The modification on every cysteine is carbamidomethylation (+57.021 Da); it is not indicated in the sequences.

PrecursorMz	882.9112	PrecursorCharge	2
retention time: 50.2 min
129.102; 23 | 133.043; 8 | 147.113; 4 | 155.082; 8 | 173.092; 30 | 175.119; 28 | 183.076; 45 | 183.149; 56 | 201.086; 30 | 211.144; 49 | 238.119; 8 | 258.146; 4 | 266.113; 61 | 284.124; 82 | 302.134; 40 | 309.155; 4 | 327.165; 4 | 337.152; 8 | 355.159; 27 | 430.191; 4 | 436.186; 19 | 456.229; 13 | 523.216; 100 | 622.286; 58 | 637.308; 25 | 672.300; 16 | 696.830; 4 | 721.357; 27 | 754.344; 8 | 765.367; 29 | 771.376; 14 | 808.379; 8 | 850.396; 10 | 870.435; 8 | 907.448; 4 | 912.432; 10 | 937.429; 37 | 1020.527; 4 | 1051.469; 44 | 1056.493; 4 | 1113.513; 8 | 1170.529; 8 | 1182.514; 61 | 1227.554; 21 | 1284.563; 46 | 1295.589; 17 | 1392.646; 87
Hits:
1. EATAPLMNSEVVSCEK 99%
Intensity explained: 74%
Bonds covered: 13 of 15
Observed mass: 1763.808 Da
Residues the ladder does not order: E1-A2, C14-E15
Peak annotations:
129.102; 23 = y1-18 | 133.043; 8 = immonium C(cam) | 147.113; 4 = y1 | 155.082; 8 = ? | 173.092; 30 = a2 | 175.119; 28 = ? | 183.076; 45 = b2-18 | 183.149; 56 = int. PL-28 | 201.086; 30 = b2 | 211.144; 49 = int. PL | 238.119; 8 = ? | 258.146; 4 = y2-18 | 266.113; 61 = ? | 284.124; 82 = b3-18 | 302.134; 40 = b3 | 309.155; 4 = ? | 327.165; 4 = ? | 337.152; 8 = ? | 355.159; 27 = b4-18 | 430.191; 4 = int. NSEV | 436.186; 19 = y3 | 456.229; 13 = int. PLMN | 523.216; 100 = y4 | 622.286; 58 = y5 | 637.308; 25 = ? | 672.300; 16 = int. PLMNSE | 696.830; 4 = y12^2 | 721.357; 27 = y6 | 754.344; 8 = ? | 765.367; 29 = ? | 771.376; 14 = ? | 808.379; 8 = ? | 850.396; 10 = y7 | 870.435; 8 = ? | 907.448; 4 = ? | 912.432; 10 = ? | 937.429; 37 = y8 | 1020.527; 4 = ? | 1051.469; 44 = y9 | 1056.493; 4 = ? | 1113.513; 8 = ? | 1170.529; 8 = ? | 1182.514; 61 = y10 | 1227.554; 21 = ? | 1284.563; 46 = ? | 1295.589; 17 = y11 | 1392.646; 87 = y12

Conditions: Taxonomy: Arabidopsis thaliana. Sample conditions: strain: Col-0; material: roots; treatment: naphthyl acetic acid; dose: 5 µM; time: 3 days after treatment (17 days growth); medium: 0.3x Murashige and Skoog, 1% sucrose, liquid; extract: anti-GFP co-immunoprecipitation of crosslinked microsomes. Digestion: trypsin. MS instrument: Q Exactive.